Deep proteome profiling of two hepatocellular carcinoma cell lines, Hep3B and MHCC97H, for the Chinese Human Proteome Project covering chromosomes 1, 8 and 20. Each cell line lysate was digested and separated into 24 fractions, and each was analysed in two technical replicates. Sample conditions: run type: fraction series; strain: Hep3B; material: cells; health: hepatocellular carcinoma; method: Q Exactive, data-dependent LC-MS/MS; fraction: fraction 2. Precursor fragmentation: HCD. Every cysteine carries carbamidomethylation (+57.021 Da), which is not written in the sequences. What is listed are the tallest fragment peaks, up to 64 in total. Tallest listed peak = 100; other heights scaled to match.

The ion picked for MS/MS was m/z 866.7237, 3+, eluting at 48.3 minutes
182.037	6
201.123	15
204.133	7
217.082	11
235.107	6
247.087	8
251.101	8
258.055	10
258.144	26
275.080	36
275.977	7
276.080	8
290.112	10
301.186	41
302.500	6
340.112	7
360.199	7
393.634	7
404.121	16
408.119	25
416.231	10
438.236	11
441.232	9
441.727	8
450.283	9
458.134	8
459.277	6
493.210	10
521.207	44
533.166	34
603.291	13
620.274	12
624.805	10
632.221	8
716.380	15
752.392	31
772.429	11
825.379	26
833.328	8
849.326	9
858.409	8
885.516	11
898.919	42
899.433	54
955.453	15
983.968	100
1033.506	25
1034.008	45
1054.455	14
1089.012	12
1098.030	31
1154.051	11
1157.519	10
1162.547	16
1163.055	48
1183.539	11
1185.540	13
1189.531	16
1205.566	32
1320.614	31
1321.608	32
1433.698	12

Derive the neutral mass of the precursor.
Computed: 2597.149 Da. Method: (m/z − 1.00728) × 3.

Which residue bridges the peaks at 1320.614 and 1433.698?
Taking the difference yields 113.084, in agreement with leucine or isoleucine (L/I), residue mass 113.084.

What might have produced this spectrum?
NCEEVGLFSELDCSLEHEFRK
Confidence in the match: confident, 99%
Other possibilities: none

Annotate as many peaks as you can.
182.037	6 ?
201.123	15 int. SL
204.133	7 ?
217.082	11 int. SE
235.107	6 int. FS
247.087	8 a2
251.101	8 ?
258.055	10 b2-NH3
258.144	26 ?
275.080	36 b2
275.977	7 ?
276.080	8 ?
290.112	10 ?
301.186	41 ?
302.500	6 ?
340.112	7 ?
360.199	7 ?
393.634	7 ?
404.121	16 b3
408.119	25 ?
416.231	10 ?
438.236	11 ?
441.232	9 ?
441.727	8 ?
450.283	9 y3
458.134	8 ?
459.277	6 ?
493.210	10 ?
521.207	44 ?
533.166	34 b4
603.291	13 y9 2+
620.274	12 ?
624.805	10 ?
632.221	8 ?
716.380	15 y5
752.392	31 ?
772.429	11 ?
825.379	26 y13 2+
833.328	8 ?
849.326	9 ?
858.409	8 ?
885.516	11 ?
898.919	42 y14 2+
899.433	54 ?
955.453	15 y15 2+
983.968	100 y16 2+
1033.506	25 y17 2+
1034.008	45 y17 2+ isotope
1054.455	14 ?
1089.012	12 y18-H2O 2+
1098.030	31 y18 2+
1154.051	11 y19-NH3 2+
1157.519	10 ?
1162.547	16 y19 2+
1163.055	48 ?
1183.539	11 ?
1185.540	13 ?
1189.531	16 ?
1205.566	32 y9
1320.614	31 y10
1321.608	32 y10 isotope
1433.698	12 y11

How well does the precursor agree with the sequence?
Referenced to the computed m/z of 866.7248, the error is -1.3 ppm.

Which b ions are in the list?
b2, b3 and b4.